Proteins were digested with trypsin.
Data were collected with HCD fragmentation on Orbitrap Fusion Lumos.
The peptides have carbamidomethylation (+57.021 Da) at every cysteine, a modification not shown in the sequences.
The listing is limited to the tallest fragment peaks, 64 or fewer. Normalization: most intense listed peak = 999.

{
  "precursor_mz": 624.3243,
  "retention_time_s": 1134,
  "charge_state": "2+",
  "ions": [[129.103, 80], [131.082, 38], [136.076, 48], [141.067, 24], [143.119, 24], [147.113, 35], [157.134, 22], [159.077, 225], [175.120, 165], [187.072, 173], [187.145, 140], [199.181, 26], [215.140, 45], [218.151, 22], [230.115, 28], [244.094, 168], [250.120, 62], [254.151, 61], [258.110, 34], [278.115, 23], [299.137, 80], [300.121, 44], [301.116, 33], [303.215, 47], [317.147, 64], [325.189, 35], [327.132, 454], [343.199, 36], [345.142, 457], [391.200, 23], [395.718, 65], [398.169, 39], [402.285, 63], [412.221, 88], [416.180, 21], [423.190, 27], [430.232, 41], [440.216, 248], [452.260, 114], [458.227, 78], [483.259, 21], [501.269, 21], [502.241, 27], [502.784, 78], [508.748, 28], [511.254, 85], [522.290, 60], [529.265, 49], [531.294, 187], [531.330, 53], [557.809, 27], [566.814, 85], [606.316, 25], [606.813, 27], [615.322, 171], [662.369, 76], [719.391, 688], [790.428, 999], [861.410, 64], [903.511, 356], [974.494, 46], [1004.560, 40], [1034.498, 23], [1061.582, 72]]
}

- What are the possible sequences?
  DAGTIAGMEVKR, very strong, 99%

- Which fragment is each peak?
  y7 (790.428), y6 (719.391), b4 (345.142), b4-H2O (327.132), y8 (903.511), b5-H2O (440.216), a2 (159.077), y10++ (531.294), b2 (187.072), precursor-H2O++ (615.322), b3 (244.094), y1 (175.120), int. TI-CO (187.145), y8++ (452.260), y11++ (566.814), b6-H2O (511.254), y9++ (502.784), b5 (458.227), y5 (662.369), y10 (1061.582), y7++ (395.718), a4 (317.147), y3 (402.285), y10-H2O++ (522.290), y4 (531.330), b6 (529.265), y2 (303.215), int. TI (215.140), a5 (430.232), y9 (1004.560), int. AGTI (343.199), int. AGT (230.115), y11-H2O++ (557.809), a6 (501.269)

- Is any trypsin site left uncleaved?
  It contains 1, located after K11.

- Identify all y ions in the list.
  y1, y2, y3, y4, y5, y6, y7, y8, y9, y10 and y11.

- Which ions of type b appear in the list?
  b2, b3, b4, b5 and b6.

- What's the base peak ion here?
  The identity of the m/z 790.428 peak is y7: the last 7 residues (AGMEVKR), charge 1+.